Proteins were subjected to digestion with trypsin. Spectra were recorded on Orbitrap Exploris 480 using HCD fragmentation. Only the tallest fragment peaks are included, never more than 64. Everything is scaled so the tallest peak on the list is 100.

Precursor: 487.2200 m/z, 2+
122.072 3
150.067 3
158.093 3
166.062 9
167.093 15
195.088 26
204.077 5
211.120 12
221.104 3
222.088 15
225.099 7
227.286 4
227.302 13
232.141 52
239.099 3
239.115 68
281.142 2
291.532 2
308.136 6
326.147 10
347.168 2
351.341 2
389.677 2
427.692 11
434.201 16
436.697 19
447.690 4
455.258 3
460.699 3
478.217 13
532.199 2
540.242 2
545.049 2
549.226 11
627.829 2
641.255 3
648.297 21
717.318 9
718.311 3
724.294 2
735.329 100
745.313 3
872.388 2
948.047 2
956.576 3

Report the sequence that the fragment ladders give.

The precursor ion (m/z 487.2200, charge 2+) has a neutral mass of 972.425 Da.

The y series is read from the C-terminus and starts from water plus a proton (19.018):
y2 232.141: +213.123 = a gap that may be G + R, or N + V (this step gives no order)
y3 347.168: +115.027 = D
y4 434.201: +87.033 = S
y5 549.226: +115.025 = D
y6 648.297: +99.071 = V
y7 735.329: +87.032 = S
y8 872.388: +137.059 = H
Delta mass, final y ion to intact peptide (MH+): 101.04 = T

Starting from a proton (1.007), the b series reads from the N-terminus:
b2 239.115: +238.108 = a gap that may be H + T (this step gives no order)
b3 326.147: +87.032 = S
b5 540.242: +214.095 = a gap that may be D + V (this step gives no order)

These singly charged ions give only part of the sequence: THSVDSD<gap 213.123>.

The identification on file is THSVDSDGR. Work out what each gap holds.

- GR: calculated 213.123, observed 213.123
Whole peptide: calculated 972.426 Da, measured 972.425.

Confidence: secure, 99%
Ions assigned: 232.141 = y2, 347.168 = y3, 434.201 = y4, 549.226 = y5, 648.297 = y6, 735.329 = y7, 872.388 = y8, 436.697 = y8 2+, 239.115 = b2, 326.147 = b3, 540.242 = b5, 158.093 = y1-NH3, 532.199 = y5-NH3, 717.318 = y7-H2O, 427.692 = y8-H2O 2+, 221.104 = b2-H2O, 308.136 = b3-H2O, 724.294 = b7-H2O, 211.120 = a2, 478.217 = parent-H2O 2+, 225.099 = internal-HS